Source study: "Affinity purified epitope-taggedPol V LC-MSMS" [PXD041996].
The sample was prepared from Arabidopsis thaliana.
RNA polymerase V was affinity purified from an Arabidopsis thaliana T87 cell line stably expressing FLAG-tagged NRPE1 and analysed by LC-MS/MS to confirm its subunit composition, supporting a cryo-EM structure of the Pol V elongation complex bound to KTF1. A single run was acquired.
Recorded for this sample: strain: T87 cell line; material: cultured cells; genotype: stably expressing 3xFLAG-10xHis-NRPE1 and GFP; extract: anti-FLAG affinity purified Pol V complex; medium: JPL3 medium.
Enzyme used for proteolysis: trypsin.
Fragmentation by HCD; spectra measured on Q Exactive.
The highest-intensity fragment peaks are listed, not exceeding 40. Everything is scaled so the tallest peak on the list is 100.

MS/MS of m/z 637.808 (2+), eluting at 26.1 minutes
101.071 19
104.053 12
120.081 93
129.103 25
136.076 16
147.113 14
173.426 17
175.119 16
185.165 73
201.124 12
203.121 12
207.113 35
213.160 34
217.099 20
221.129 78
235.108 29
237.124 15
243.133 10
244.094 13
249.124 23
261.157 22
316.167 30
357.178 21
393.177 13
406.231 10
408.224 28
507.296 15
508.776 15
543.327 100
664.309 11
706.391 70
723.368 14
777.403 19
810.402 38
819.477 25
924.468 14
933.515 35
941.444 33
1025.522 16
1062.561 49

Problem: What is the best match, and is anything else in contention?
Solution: FSVMSSEVFNK - 99%

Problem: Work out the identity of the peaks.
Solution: 104.053 (imm M); 120.081 (imm F); 129.103 (y1-H2O); 147.113 (y1); 207.113 (a2); 217.099 (b2-H2O); 235.108 (b2); 261.157 (y2); 316.167 (b3-H2O); 408.224 (y3); 507.296 (y4); 723.368 (y6); 810.402 (y7); 941.444 (y8)